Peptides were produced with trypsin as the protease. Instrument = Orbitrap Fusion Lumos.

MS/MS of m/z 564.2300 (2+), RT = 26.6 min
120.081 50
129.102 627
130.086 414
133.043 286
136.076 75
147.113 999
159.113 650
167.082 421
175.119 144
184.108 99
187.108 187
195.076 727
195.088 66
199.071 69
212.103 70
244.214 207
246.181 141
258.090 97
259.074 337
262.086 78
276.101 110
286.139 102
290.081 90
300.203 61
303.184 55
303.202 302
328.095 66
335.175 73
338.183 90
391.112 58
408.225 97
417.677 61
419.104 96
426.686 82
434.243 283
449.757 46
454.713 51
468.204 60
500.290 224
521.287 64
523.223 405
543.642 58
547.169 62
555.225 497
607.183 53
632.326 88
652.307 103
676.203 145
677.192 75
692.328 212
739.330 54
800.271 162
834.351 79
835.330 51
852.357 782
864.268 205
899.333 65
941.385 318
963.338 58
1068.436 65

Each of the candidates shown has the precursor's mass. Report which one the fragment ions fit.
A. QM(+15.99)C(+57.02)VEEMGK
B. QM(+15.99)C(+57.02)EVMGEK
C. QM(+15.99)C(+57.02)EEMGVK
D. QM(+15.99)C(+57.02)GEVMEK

C

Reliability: very high
Marked peaks:
y1 147.113
y2 246.181
y3 303.202
y4 434.243
y6 692.328
y7 852.357
y7(2+) 426.686
b2 276.101
y1-H2O 129.102
y1-NH3 130.086
y7-H2O 834.351
y7-NH3 835.330
y7-H2O(2+) 417.677
b2-CH4SO 212.103
b2-H2O 258.090
b2-NH3 259.074
b3-NH3 419.104
b4-H2O 547.169
b5-H2O 676.203
b5-NH3 677.192
b7-H2O 864.268
b8-H2O 963.338
precursor-H2O(2+) 555.225
int C(+57.02)E-CO 262.086
int C(+57.02)E 290.081
Imm-C(cam) 133.043